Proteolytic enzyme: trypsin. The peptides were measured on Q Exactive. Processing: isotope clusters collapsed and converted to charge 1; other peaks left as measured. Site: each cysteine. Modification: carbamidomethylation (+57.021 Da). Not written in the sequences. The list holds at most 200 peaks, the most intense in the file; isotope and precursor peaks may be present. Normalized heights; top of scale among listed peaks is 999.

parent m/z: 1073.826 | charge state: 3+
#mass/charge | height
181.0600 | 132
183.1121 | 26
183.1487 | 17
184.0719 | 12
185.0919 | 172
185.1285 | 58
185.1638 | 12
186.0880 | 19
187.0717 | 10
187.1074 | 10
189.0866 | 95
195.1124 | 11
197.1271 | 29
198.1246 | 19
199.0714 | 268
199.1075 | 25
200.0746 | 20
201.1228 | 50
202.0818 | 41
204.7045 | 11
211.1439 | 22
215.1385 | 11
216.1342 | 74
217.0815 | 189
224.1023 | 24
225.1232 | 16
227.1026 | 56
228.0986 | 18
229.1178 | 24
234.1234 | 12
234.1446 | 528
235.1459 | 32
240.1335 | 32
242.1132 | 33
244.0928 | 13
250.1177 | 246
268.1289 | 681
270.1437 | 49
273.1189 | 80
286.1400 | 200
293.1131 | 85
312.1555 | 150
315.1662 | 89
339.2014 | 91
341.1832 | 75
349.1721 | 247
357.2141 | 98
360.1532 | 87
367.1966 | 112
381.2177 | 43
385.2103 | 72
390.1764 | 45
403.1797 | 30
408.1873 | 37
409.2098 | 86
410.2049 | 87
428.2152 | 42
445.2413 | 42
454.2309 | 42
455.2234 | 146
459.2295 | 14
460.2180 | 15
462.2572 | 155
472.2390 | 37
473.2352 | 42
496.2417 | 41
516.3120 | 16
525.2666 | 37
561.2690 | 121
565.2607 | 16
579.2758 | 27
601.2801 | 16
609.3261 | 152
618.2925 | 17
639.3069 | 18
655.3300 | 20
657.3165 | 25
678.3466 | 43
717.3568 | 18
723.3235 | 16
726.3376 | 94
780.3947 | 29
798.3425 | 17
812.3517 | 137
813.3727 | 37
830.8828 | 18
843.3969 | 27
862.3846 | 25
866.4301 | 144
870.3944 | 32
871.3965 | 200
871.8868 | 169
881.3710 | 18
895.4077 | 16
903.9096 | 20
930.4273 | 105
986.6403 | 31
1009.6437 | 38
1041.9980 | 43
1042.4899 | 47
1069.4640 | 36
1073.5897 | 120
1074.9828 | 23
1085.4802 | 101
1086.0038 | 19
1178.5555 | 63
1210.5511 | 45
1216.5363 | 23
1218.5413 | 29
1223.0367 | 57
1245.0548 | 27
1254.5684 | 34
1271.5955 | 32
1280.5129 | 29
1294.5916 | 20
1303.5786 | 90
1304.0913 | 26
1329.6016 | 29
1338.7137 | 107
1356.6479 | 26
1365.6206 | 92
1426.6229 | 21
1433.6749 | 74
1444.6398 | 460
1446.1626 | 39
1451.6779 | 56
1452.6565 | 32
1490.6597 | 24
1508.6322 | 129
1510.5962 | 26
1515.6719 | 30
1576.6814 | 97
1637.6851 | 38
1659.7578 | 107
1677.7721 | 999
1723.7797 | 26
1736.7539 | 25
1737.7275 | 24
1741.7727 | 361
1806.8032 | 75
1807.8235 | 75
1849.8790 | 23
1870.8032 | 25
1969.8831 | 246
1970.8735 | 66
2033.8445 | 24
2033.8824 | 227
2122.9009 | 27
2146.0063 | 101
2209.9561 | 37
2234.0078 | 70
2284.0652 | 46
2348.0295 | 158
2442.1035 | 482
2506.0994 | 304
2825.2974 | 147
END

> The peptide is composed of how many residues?
It has 29 residues.

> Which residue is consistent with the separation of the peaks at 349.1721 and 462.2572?
The two peaks differ by 113.0851; this matches leucine or isoleucine (L/I), residue mass 113.0841.

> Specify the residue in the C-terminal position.
K = lysine.

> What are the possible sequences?
ESLPSTVSANSLYEPEGERQDSSM[Oxidation]FLDSK
Probability correct: 99%
Competing matches: none

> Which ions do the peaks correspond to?
1677.7721 y15-CH4SO, 268.1289 PST-H2O internal, 234.1446 y2, 2442.1035 y22-CH4SO, 1741.7727 y15, 2506.0994 y22, 199.0714 b2-H2O, 349.1721 y3, 1969.8831 y17-CH4SO, 2033.8824 y17, 286.1400 PST internal, 871.3965 y15++, 217.0815 b2, 2348.0295 y20, 462.2572 y4, 609.3261 y5, 312.1555 b3-H2O, 866.4301 y8-CH4SO, 930.4273 y8, 189.0866 a2, 315.1662 NSL internal, 360.1532 SANS internal, 409.2098 b4-H2O, 273.1189 SAN internal, 216.1342 y2-H2O, 385.2103 SLPS internal, 2234.0078 y19, 1970.8735 y17-CH4SO isotope, 1451.6779 y13-CH4SO, 496.2417 b5-H2O, 472.2390 PSTVS internal, 235.1459 y2 isotope, 1515.6719 y13, 1329.6016 y11, 1245.0548 y22-NH3++, 843.3969 y7, 1723.7797 y15-H2O, 1870.8032 y16, 862.3846 y15-H2O++, 1294.5916 y23-NH3++, 200.0746 b2-H2O isotope

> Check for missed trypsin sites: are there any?
Yes, 1; the enzyme did not cut after R19.

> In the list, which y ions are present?
y2, y3, y4, y5, y7, y8, y11, y13, y15, y16, y17, y19, y20 and y22.

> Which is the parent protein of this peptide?
Arf-GAP with coiled-coil, ANK repeat and PH domain-containing protein 2 (ACAP2, Q15057), residues 574 to 602.

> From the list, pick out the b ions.
b2.